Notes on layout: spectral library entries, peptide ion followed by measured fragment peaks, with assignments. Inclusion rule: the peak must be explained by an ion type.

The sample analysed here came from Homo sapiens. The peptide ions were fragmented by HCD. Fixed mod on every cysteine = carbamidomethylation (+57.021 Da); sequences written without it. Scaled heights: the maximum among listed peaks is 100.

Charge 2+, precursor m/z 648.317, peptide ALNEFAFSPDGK
120.081	19	immonium F
129.103	6	y1-H2O
157.134	46	a2
185.129	30	b2
204.135	12	y2
216.099	8	internal NE-CO
226.083	12	internal NE-H2O
228.135	6	internal LN
244.093	43	internal NE
277.118	7	internal EF
299.172	22	b3
391.163	22	internal NEF
400.220	6	a4
411.187	7	b4-NH3
416.215	56	y4
428.215	19	b4
462.200	13	internal NEFA
503.247	62	y5
547.749	4	y10-NH3++
556.260	8	y10++
558.258	9	b5-NH3
632.308	7	y6-H2O
639.317	6	prec-H2O++
639.805	7	prec-NH3++
640.310	8	prec-NH3++ isotope
646.321	7	b6
650.317	60	y6
721.353	98	y7
776.369	8	b7-NH3
868.422	100	y8
997.464	35	y9
1094.479	7	y10-NH3
1111.512	57	y10
Confidence in the match: 0.99